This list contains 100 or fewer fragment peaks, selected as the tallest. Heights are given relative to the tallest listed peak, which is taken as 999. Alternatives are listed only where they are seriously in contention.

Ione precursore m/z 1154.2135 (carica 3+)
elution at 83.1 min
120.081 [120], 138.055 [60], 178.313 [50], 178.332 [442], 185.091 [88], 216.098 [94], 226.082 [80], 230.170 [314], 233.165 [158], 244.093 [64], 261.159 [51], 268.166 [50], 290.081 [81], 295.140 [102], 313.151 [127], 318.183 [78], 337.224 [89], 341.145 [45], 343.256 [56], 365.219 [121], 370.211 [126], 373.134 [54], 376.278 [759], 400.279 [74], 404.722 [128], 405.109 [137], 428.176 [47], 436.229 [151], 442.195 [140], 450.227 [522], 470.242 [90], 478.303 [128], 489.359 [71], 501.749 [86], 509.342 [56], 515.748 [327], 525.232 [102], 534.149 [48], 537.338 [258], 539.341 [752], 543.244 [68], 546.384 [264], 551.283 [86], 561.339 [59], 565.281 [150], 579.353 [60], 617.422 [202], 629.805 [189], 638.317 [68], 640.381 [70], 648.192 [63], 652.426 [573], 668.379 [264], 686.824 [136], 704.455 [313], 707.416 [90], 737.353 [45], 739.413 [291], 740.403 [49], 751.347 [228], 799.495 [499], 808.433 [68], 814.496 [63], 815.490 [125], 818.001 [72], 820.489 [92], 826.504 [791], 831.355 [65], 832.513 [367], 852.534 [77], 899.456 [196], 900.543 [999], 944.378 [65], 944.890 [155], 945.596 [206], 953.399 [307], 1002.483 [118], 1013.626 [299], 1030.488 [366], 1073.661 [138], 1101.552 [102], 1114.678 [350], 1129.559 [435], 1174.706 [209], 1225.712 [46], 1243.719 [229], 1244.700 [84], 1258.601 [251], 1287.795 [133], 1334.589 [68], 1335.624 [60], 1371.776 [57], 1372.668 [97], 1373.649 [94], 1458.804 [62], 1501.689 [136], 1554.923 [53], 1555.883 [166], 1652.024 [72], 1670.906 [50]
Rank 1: [+229.1629]-LGHMAC[+57.0215]MVENEC[+57.0215]EDPSQETITFLYK[+229.1629]
Assignment confidence: near certain
Modified residues: a TMT 6/10/11-plex tag on the N-terminus, carbamidomethylation on C6, carbamidomethylation on C12 and a TMT 6/10/11-plex tag on K25
Calculated mass: 3459.6225 Da
Mass error: -1.1 ppm
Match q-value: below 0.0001
Protein: DNA mismatch repair protein Msh6 (MSH6, P52701)
Position in protein: 1264-1288
Species: Homo sapiens
Order taken from the database: none
Annotation: 900.543: y5, 376.278: y1, 539.341: y2, 652.426: y3, 450.227: b6^2, 799.495: y4, 1129.559: b8, 1030.488: b7, 1114.678: y7, 515.748: b7^2, 230.170: tag ion, 953.399: b14^2, 1013.626: y6, 739.413: b5, 668.379: b4, 537.338: b3, 1258.601: b9, 1243.719: y8, 751.347: b11^2, 899.456: b6, 629.805: b9^2, 233.165: int FL-CO, 944.890: b14-NH3^2, 565.281: b8^2, 442.195: int PSQE, 405.109: int C[+57.0215]ED, 1501.689: b11, 686.824: b10^2, 313.151: int PSQ, 370.211: b5^2, 120.081: imm. F, 295.140: int PSQ-H2O, 216.098: int SQ, 185.091: int PS, 290.081: int EC[+57.0215], 226.082: int EN-H2O, 400.279: b2, 640.381: a4, 543.244: int PSQET, 831.355: b12^2, 244.093: int EN, 1458.804: y10, 1371.776: y9, 509.342: a3, 343.256: b1, 373.134: int ENE, 261.159: int FL, 1670.906: y12, 534.149: int EC[+57.0215]ED, 1225.712: y8-H2O

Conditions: Source organism: Homo sapiens. Sample details: material: cultured cells. Proteins were subjected to digestion with trypsin. How were the spectra acquired? On Orbitrap Fusion Lumos, using HCD.